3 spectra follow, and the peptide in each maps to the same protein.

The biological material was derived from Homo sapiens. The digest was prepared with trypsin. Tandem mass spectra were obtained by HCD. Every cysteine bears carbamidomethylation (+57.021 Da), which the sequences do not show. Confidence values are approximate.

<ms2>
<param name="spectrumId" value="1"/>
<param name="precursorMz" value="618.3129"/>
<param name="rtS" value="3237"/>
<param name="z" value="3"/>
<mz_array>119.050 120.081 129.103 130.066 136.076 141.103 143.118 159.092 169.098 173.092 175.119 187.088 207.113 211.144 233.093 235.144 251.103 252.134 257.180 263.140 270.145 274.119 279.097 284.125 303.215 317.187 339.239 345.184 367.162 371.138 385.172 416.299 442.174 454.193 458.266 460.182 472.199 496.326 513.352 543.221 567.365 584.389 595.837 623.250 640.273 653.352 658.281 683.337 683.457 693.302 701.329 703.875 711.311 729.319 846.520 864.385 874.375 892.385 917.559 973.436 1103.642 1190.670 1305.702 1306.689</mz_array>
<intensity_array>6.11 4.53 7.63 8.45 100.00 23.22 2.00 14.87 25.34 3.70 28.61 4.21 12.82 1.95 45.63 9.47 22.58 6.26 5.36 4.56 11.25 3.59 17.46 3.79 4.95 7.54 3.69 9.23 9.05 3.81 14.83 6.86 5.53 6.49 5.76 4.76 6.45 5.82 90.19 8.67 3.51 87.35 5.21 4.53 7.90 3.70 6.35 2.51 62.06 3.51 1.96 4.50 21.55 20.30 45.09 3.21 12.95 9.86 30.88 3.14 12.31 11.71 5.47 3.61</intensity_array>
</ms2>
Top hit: YDPATN(deam)SWAYVAPLKR
Match confidence: firm, 99%
Assigned peaks: 175.119 (y1), 303.215 (y2), 416.299 (y3), 513.352 (y4), 257.180 (y4++), 584.389 (y5), 683.457 (y6), 846.520 (y7), 917.559 (y8), 1103.642 (y9), 1190.670 (y10), 595.837 (y10++), 1305.702 (y11), 653.352 (y11++), 703.875 (y12++), 279.097 (b2), 496.326 (y4-NH3), 567.365 (y5-NH3), 251.103 (a2), 141.103 (internal PA-CO), 169.098 (internal PA), 173.092 (internal AT), 211.144 (internal PL), 235.144 (internal YV-CO), 252.134 (internal PAT-H2O), 263.140 (internal YV), 270.145 (internal PAT), 274.119 (internal SW), 284.125 (internal DPA), 339.239 (internal PLK), 385.172 (internal DPAT), 460.182 (internal N(deam)SWA), 658.281 (internal PATN(deam)SW), 136.076 (immonium Y), 159.092 (immonium W)

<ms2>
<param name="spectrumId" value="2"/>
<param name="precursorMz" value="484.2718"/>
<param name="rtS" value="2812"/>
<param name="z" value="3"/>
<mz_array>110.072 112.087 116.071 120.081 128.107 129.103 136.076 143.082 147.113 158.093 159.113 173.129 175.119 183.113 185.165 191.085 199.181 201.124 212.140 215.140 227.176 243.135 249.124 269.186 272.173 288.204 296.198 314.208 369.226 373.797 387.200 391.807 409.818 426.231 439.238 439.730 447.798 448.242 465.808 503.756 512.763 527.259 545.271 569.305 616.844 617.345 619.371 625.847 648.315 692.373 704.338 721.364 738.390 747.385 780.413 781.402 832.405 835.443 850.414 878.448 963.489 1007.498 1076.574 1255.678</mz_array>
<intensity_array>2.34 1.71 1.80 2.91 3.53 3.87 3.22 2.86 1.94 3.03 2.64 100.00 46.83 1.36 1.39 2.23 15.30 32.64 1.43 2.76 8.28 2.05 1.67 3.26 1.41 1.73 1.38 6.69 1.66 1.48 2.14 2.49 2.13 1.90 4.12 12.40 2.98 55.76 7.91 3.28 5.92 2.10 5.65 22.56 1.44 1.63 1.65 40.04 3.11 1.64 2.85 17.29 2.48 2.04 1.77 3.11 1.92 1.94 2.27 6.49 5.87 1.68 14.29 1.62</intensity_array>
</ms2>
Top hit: SLLLEPPRGTPDR
Match confidence: firm, 99%
Assigned peaks: 175.119 (y1), 387.200 (y3), 545.271 (y5), 448.242 (y8++), 512.763 (y9++), 569.305 (y10++), 625.847 (y11++), 201.124 (b2), 314.208 (b3), 158.093 (y1-NH3), 527.259 (y5-H2O), 780.413 (y7-H2O), 781.402 (y7-NH3), 878.448 (y8-NH3), 439.238 (y8-H2O++), 439.730 (y8-NH3++), 1007.498 (y9-NH3), 503.756 (y9-H2O++), 616.844 (y11-H2O++), 183.113 (b2-H2O), 296.198 (b3-H2O), 173.129 (a2), 199.181 (internal LL-CO), 215.140 (internal LE-CO), 227.176 (internal LL), 243.135 (internal LE), 112.087 (immonium R-NH3), 617.345 (y11-H2O++ isotope)

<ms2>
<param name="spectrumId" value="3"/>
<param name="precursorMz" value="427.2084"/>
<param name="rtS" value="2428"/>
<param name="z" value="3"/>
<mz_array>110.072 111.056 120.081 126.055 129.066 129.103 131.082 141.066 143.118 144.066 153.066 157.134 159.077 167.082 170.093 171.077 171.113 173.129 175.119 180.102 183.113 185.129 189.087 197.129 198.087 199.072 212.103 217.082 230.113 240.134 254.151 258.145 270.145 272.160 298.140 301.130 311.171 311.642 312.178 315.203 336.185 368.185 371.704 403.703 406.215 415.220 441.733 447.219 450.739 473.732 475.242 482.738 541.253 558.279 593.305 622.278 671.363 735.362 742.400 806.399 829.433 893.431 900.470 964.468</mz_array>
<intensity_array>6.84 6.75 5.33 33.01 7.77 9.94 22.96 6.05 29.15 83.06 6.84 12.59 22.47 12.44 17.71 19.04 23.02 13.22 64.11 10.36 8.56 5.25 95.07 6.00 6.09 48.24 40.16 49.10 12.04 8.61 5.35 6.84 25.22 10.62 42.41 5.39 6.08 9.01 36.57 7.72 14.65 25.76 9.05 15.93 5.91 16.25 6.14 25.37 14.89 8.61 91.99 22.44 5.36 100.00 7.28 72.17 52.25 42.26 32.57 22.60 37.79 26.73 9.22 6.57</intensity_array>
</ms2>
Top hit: DTVASALM(ox)YHR
Match confidence: firm, 99%
Assigned peaks: 175.119 (y1), 312.178 (y2), 475.242 (y3), 622.278 (y4), 311.642 (y4++), 735.362 (y5), 368.185 (y5++), 806.399 (y6), 403.703 (y6++), 893.431 (y7), 447.219 (y7++), 964.468 (y8), 482.738 (y8++), 217.082 (b2), 558.279 (y4-CH4SO), 671.363 (y5-CH4SO), 336.185 (y5-CH4SO++), 742.400 (y6-CH4SO), 371.704 (y6-CH4SO++), 829.433 (y7-CH4SO), 415.220 (y7-CH4SO++), 900.470 (y8-CH4SO), 450.739 (y8-CH4SO++), 473.732 (y8-H2O++), 199.072 (b2-H2O), 298.140 (b3-H2O), 189.087 (a2), 131.082 (internal AS-CO), 141.066 (internal AS-H2O), 143.118 (internal VA-CO), 157.134 (internal AL-CO), 159.077 (internal AS), 171.113 (internal VA), 185.129 (internal AL), 212.103 (internal ASA-H2O), 230.113 (internal ASA), 240.134 (internal VAS-H2O), 254.151 (internal TVA-H2O), 258.145 (internal VAS), 272.160 (internal TVA), 301.130 (internal YH), 110.072 (immonium H)

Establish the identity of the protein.
Kelch-like protein 22 (KLHL22, Q53GT1).

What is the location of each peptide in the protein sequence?
DTVASALMYHR (268-278), YDPATNSWAYVAPLKR (419-434), SLLLEPPRGTPDR (596-608).

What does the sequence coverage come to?
Coverage: 40 of 634 residues, 6%.